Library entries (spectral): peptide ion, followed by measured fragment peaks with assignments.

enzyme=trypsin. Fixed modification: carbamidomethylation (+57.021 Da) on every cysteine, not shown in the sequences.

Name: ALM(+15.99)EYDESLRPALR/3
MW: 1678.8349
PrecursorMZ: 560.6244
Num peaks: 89
277.09 13
332.17 12 b3
408.15 16
439.27 33 y4-NH3
456.30 199 y4
491.19 18
528.80 97 y9^2+
538.95 12
595.37 64 y5-NH3
601.29 13
610.33 291 y10^2+
620.22 13
665.45 12
674.85 499 y11^2+
683.45 11
687.84 12
694.86 12
698.36 23
707.25 11
708.45 60 y6-NH3
716.90 14
721.86 14
725.48 11 y6
730.85 12
764.36 19
765.89 11
767.44 26
770.48 14
784.45 21
795.49 121 y7-NH3
812.52 64 y7
854.47 15
875.39 14
893.40 32
899.53 10
906.52 26
923.55 30 y8-H2O
924.53 77 y8-NH3
941.56 209 y8
976.44 27
996.55 19
1014.55 18
1017.54 12
1021.54 20
1038.56 33
1039.56 146 y9-NH3
1045.52 16
1045.54 16
1056.59 177 y9
1061.48 13
1146.58 30
1174.58 15
1192.59 10
1201.61 25
1202.61 55
1219.66 445 y10
1219.71 17
1229.61 15
1229.63 30
1257.61 10
1273.67 15
1274.62 11
1330.66 17
1330.68 235 y11-H2O
1345.69 63
1348.76 39
1349.70 527
1358.68 211
1370.72 23
1395.70 42
1404.71 193
1413.71 79
1431.73 999 y12-CH4SO
1431.74 70
1431.80 42
1440.74 13
1441.72 18
1459.72 100
1477.71 34 y12-H2O
1477.89 13
1480.71 45
1495.73 576 y12
1495.79 19
1544.82 199 y13-CH4SO
1554.81 34
1556.67 10
1597.84 24
1608.81 31 y13
1615.86 43
Reliability: confident

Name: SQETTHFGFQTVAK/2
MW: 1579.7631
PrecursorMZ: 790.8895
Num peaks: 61
356.15 26
418.27 14 y4
446.19 11 b4
449.70 34
503.21 30
511.22 11
526.75 31
529.24 10
571.61 15
614.29 21
622.73 24
624.28 24
632.79 19 b11^2+
636.32 14
638.28 21
645.30 16
655.62 16
656.29 16
659.82 16
683.86 24
684.30 38 b6
696.72 27
714.61 11
717.84 29 b13^2+
718.24 12
743.85 23
750.42 34 y7
751.40 50
764.87 29
769.88 18
772.88 21
773.39 24
775.35 15
781.89 22 p-H2O^2+
782.38 13 p-NH3^2+
783.39 21
798.90 13
813.37 25
828.85 19
831.38 26 b7
833.37 23
889.37 15
897.48 39 y8
900.43 14
1034.55 18 y9
1035.45 13 b9
1052.46 11
1053.46 20
1135.58 30 y10
1136.52 18
1163.52 16 b10
1236.64 71 y11
1246.55 42 b11-H2O
1270.84 17
1345.60 13 b12-H2O
1347.58 17
1347.67 16 y12-H2O
1364.62 23
1391.65 10
1435.69 13
1580.78 999 p
Reliability: confident

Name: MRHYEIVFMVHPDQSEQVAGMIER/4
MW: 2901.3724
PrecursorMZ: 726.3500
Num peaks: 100
259.12 49
309.14 34
360.17 75
374.20 40
401.71 45
415.70 44 b6^2+
416.19 48
417.25 110 y3
425.17 43
438.51 40
462.03 47
464.71 70
465.25 55 b7^2+
490.29 36
501.31 33
527.22 51
549.30 48
551.63 59
557.23 73 PDQSE internal
574.26 47
586.64 47
595.31 70
605.31 414 y5
605.32 91
612.64 50
614.30 35
615.53 44
618.61 48
618.63 70
625.87 40
653.82 109 b10^2+
655.31 49
667.65 42
676.35 999 y6
689.32 88 a5
694.28 79
697.29 35
700.82 57
708.36 65
717.31 108 b5
718.30 37
720.33 34
722.86 49
728.03 79
728.27 46
758.39 33 y7-NH3
775.41 225 y7
778.29 36
793.35 48
802.40 65
804.27 40
810.38 45
824.34 35
828.41 49 b13^2+
830.37 37
830.69 61
831.56 34
832.39 47
848.92 37
861.41 39
878.93 86
887.46 38
892.93 150
893.34 46
903.45 41
904.49 38
911.47 53 b7-H2O
918.94 61
922.45 51
926.94 64 b15-H2O^2+
927.43 109 b15-NH3^2+
929.47 91 b7
936.95 82
941.42 33
954.45 34
969.94 36
977.46 35
982.45 43
987.47 54 y17^2+
987.94 54
997.47 46
1000.47 193 b16^2+
1002.47 114
1008.98 74
1009.46 59
1030.50 49
1033.51 39
1056.47 50
1076.55 38 b8
1115.02 36
1199.51 36
1207.58 50 b9
1307.66 71
1345.61 42 y12-NH3
1443.69 103 b11
1461.68 35
1658.79 181
1981.92 184 b16-H2O
2127.99 475 b17
2130.00 178
Reliability: confident

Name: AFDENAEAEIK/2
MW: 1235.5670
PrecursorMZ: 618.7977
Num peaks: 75
122.06 100
257.18 89
298.89 38
301.20 43
369.17 108
409.14 86
415.23 57
426.17 106
430.17 70
444.16 77
461.28 66
467.75 79
472.19 32
494.23 54
505.25 40
514.66 45
515.19 42
515.22 94
524.16 57
531.21 68
531.23 16
559.20 261
572.30 47
577.18 47
589.33 225 y5
592.27 118
601.29 66
608.24 54
608.26 64
613.20 76
614.22 67
616.26 56
621.27 92
642.24 16
644.25 53
645.68 15
660.36 267 y6
660.85 27
689.30 67
732.28 57
741.26 64
757.38 62 y7-NH3
759.30 54 b7-H2O
762.30 75
774.13 29
774.41 638 y7
793.39 31
793.45 62
798.44 75
828.36 74
828.41 59
832.32 149
848.36 73 b8
862.49 46
868.40 41
872.37 77
880.44 74
886.44 164
903.45 63 y8
913.42 127
913.45 54
917.33 35
923.50 41
961.38 52
966.47 14
977.39 24 b9
994.46 94
994.49 58
1002.47 67
1018.46 999
1018.47 311 y9
1019.57 34
1029.43 61
1131.53 59
1165.54 170 y10
Reliability: confident